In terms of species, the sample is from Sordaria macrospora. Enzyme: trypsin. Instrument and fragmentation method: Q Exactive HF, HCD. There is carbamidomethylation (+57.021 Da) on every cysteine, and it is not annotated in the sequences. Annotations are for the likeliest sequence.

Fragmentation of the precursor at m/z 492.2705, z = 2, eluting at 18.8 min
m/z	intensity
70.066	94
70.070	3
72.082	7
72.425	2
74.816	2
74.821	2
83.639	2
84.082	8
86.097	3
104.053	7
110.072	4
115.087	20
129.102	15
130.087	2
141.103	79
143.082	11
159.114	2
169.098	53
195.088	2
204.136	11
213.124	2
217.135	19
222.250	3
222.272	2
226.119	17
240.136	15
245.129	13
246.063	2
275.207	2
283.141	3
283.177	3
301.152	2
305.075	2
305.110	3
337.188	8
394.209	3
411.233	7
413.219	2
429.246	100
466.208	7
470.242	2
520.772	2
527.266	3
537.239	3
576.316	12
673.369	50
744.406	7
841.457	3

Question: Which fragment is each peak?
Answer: [(204.136, "y2 +GK"), (429.246, "y4 +PQ"), (576.316, "y5 +F"), (673.369, "y6 +P"), (337.188, "y6²⁺"), (744.406, "y7 +A"), (841.457, "y8 +P"), (143.082, "b2 +AA"), (240.136, "b3 +P"), (129.102, "y1-H2O"), (130.087, "y1-NH3"), (411.233, "y4-H2O"), (115.087, "a2"), (141.103, "internal-AP-CO"), (169.098, "internal-AP"), (217.135, "internal-PF-CO"), (226.119, "internal-PQ"), (245.129, "internal-PF"), (283.141, "internal-PQG"), (413.219, "internal-PAPF"), (470.242, "internal-PFPQ"), (527.266, "internal-PFPQG"), (70.066, "imm. P"), (84.082, "imm. K-NH3")]

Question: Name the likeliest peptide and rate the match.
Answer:
1) AAPAPFPQGK [secure, 99%]

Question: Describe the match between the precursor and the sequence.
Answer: Calc. m/z 492.2691, error +2.9 ppm.

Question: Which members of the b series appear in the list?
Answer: b2 and b3.

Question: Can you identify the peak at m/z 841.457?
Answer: The peak at m/z 841.457 is the ion y8, which here means the last 8 residues (PAPFPQGK), charge 1+.